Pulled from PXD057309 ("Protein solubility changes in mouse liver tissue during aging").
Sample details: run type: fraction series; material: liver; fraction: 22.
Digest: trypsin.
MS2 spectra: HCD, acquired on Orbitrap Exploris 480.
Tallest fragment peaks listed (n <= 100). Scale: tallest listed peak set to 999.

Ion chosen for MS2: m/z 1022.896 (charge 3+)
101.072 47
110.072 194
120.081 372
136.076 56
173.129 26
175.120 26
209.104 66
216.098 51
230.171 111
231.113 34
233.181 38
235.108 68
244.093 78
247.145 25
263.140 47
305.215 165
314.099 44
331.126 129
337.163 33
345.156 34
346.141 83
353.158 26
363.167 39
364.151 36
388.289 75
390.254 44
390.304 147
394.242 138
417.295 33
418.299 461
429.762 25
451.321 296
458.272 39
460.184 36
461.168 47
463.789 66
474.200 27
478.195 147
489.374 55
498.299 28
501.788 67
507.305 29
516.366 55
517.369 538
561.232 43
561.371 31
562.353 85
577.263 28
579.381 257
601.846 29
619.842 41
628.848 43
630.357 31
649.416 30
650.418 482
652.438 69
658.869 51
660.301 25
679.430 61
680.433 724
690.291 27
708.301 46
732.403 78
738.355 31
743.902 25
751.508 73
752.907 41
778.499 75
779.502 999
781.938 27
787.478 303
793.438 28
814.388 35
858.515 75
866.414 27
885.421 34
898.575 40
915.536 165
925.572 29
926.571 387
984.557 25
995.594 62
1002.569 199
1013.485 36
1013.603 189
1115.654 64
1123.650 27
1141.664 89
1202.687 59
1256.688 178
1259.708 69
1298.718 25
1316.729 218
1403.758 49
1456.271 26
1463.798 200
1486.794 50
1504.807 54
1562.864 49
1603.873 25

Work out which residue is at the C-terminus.
Lysine [K].

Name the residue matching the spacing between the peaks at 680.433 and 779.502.
It works out to 99.069, which fits valine (V) (residue mass 99.068).

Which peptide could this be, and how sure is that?
[+304.2071]-LVYVFSQDFTVFGGSLSGAHAQK[+304.2071]
Reliability: almost certain, 99%
Not ruled out: none found

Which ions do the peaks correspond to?
- y1, 451.321
- y2, 579.381
- y3, 650.418
- y4, 787.478
- y4 2+, 394.242
- y5, 858.515
- y5 2+, 429.762
- y6, 915.536
- y6 2+, 458.272
- y7, 1002.569
- y7 2+, 501.788
- y8, 1115.654
- y9, 1202.687
- y9 2+, 601.846
- y10, 1259.708
- y10 2+, 630.357
- y11, 1316.729
- y11 2+, 658.869
- y12, 1463.798
- y12 2+, 732.403
- y13, 1562.864
- y13 2+, 781.938
- b1, 418.299
- b2, 517.369
- b3, 680.433
- b4, 779.502
- b5, 926.571
- b6, 1013.603
- b7, 1141.664
- b8, 1256.688
- b9, 1403.758
- b10, 1504.807
- b11, 1603.873
- y2-H2O, 561.371
- y2-NH3, 562.353
- y7-H2O, 984.557
- y11-H2O, 1298.718
- b6-H2O, 995.594
- b7-H2O, 1123.650
- b10-H2O, 1486.794
- a1, 390.304
- a2, 489.374
- a3, 652.438
- a4, 751.508
- a5, 898.575
- int. AH, 209.104
- int. SQ, 216.098
- int. FS, 235.108
- int. QD, 244.093
- int. VF, 247.145
- int. VY, 263.140
- int. SQD, 331.126
- int. HAQ, 337.163
- int. FSQ-H2O, 345.156
- int. DFT-H2O, 346.141
- int. SGAH, 353.158
- int. FSQ, 363.167
- int. DFT, 364.151
- int. FSQD, 478.195
- Imm-Q, 101.072
- Imm-H, 110.072
- Imm-F, 120.081
- Imm-Y, 136.076
- whole tag, 305.215

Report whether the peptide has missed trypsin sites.
Zero missed sites.

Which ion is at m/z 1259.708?
You are looking at y10 at m/z 1259.708, which corresponds to the last 10 residues (GSLSGAHAQK), charge 1+.

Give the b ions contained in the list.
b1, b2, b3, b4, b5, b6, b7, b8, b9, b10 and b11.